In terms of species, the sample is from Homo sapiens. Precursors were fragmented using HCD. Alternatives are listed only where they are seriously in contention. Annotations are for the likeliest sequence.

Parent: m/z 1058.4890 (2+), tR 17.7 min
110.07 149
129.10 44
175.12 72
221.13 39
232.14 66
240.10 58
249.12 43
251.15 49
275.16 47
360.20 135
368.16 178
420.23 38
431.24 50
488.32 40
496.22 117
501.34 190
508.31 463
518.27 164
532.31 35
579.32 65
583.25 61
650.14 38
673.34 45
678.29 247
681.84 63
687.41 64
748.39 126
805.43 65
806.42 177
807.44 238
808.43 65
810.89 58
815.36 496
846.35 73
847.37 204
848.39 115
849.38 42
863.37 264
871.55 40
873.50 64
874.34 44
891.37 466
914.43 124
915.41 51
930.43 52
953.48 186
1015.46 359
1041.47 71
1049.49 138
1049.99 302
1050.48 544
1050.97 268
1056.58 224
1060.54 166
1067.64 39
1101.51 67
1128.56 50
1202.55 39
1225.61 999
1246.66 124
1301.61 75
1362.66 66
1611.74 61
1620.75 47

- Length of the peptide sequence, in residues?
  Number of residues: 20.

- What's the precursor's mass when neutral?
  2114.963 Da [(m/z − 1.00728) × 2].

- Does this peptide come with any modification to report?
  Yes, it is modified: cyclisation to pyroglutamate on the N-terminus and carbamidomethylation on C14.

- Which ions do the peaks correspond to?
  110.07: immonium H | 175.12: y1 | 232.14: y2 | 240.10: b2 | 360.20: y4 | 368.16: b3 | 431.24: y5 | 496.22: b4 | 518.27: y6 | 583.25: b5 | 673.34: y13-17^2 | 678.29: y7 | 681.84: y13^2 | 810.89: y16^2 | 815.36: y8 | 863.37: a8 | 874.34: b8-17 | 891.37: b8 | 914.43: y9 | 930.43: y18-17^2 | 1015.46: y10 | 1049.49: precursor-18^2 | 1049.99: precursor-17^2 | 1101.51: b10 | 1128.56: y11 | 1202.55: b11 | 1225.61: y12 | 1301.61: b12 | 1362.66: y13 | 1620.75: y16

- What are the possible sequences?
  1) [-17.0265]-QQQQSGNHPITVHC[+57.0215]SAGAGR	99%

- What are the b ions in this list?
  b2, b3, b4, b5, b8, b10, b11 and b12.

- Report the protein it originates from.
  Receptor-type tyrosine-protein phosphatase alpha (PTPRA, P18433), residues 719 to 738.

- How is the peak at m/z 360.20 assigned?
  m/z 360.20 is identified as y4, representing the last 4 residues (GAGR), charge 1+.

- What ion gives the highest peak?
  The m/z 1225.61 peak is y12, meaning the last 12 residues (PITVHCSAGAGR), charge 1+.